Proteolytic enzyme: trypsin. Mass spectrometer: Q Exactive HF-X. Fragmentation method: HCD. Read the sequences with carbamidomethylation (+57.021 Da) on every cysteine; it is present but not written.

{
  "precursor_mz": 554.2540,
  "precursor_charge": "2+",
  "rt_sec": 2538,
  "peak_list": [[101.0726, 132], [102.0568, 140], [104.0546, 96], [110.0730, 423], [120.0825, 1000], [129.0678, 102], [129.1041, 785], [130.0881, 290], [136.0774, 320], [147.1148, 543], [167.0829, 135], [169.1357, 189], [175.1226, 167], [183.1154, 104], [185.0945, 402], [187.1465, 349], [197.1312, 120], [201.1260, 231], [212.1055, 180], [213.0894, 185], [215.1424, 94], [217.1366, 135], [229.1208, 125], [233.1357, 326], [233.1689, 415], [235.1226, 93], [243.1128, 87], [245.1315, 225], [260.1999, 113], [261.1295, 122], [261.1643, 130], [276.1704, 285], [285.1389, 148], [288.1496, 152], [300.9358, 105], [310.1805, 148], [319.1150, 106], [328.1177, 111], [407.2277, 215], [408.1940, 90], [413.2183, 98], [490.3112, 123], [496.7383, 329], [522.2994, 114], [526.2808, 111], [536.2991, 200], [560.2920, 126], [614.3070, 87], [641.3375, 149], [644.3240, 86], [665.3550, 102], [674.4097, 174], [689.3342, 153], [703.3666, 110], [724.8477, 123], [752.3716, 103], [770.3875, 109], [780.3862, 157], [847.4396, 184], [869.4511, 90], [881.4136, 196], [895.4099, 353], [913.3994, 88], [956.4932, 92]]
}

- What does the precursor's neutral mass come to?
  Neutral mass: 1106.493 Da; formula: (m/z − 1.00728) × 2.

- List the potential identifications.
  1. DPDDEEFLK - 99%

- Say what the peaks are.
  imm E 102.06; imm F 120.08; y1-H2O 129.10; y1-NH3 130.09; y1 147.11; a2 185.09; b2 213.09; y2 260.20; b3 328.12; y8++ 496.74; y5 665.36; y6 780.39; y7 895.41

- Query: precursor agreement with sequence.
  With a calculated m/z of 554.2457, the error comes to +15.0 ppm.

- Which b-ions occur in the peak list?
  b2 and b3.

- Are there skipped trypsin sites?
  It has none.

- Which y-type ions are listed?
  y1, y2, y5, y6, y7 and y8.